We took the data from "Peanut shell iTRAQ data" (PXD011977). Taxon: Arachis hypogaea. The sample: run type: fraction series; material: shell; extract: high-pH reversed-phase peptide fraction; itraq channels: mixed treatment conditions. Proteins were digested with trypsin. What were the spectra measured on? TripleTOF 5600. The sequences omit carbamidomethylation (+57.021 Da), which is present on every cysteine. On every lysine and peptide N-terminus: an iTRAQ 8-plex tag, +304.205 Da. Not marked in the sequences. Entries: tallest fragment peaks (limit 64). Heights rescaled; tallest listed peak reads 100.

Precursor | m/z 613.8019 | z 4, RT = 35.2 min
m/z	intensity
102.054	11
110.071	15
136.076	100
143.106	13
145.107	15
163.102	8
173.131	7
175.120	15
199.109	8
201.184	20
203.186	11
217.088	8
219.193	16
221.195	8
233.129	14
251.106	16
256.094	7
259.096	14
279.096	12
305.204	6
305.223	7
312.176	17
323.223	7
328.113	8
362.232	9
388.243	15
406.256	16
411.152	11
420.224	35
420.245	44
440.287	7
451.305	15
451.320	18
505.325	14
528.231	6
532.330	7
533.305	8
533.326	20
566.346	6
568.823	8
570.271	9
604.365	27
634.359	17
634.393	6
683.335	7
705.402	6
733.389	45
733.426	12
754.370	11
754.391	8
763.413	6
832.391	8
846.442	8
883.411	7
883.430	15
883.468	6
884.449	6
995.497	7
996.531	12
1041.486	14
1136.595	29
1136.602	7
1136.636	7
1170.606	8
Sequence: DIAELYGSESSLEAIEEHR (almost certain, 99%)
Mods: only the fixed ones | Intensity explained: 39% | Bonds covered: 10 of 18 | Protein match: GS catalytic domain-containing protein (Ahy_A02g005534, A0A445E722) | Order not shown by the fragments: L5-L12
Fragment ions:
102.054  imm E
110.071  imm H
136.076  imm Y
175.120  y1
312.176  y2
420.245  b1
505.325  a2
533.326  b2
570.271  y4
604.365  b3
683.335  y5
733.389  b4
754.391  y6
883.430  y7